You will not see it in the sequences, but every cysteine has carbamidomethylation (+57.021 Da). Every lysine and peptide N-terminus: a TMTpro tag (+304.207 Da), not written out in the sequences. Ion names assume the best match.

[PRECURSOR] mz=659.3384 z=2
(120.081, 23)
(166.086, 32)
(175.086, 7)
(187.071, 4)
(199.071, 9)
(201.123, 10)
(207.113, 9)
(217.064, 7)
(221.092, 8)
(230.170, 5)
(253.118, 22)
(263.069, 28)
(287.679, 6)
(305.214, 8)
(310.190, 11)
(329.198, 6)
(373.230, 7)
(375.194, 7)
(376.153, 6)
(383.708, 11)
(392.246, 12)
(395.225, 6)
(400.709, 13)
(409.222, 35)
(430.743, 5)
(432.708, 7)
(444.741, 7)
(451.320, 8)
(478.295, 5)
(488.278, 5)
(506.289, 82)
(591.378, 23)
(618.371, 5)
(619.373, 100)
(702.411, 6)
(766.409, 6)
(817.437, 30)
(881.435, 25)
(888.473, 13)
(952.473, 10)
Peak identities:
ion	m/z
F immonium	120.081
y1	166.086
internal DA	187.071
internal IS	201.123
y2	253.118
internal M(+15.99)D	263.069
whole tag	305.214
internal LM(+15.99)D	376.153
b1	392.246
a2	478.295
b2-H2O	488.278
b2	506.289
a3	591.378
b3	619.373
b4-CH4SO	702.411
b4	766.409
b5-CH4SO	817.437
b5	881.435
b6-CH4SO	888.473
b6	952.473
Possible peptides:
1. SNLM(+15.99)DAISF (99%)
Explained intensity: 72%; Bonds covered: 8 of 8; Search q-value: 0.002; Organism: Homo sapiens; Order not fixed by the main ion series: none

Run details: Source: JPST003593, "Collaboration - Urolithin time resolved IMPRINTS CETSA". Organism: Homo sapiens. Time-resolved IMPRINTS-CETSA was used to profile changes in protein thermal stability and abundance in HEK293 cells treated with urolithin. Cells from three biological replicates treated with DMSO or urolithin for 30 min, 2 h, 6 h and 12 h were heated and multiplexed with TMT16 labels, and each multiplex was fractionated before LC-MS. Conditions of this sample: strain: HEK293; material: cells; fraction: 8. Digestion enzyme: trypsin. The instrument was Q Exactive, and the fragmentation method was HCD.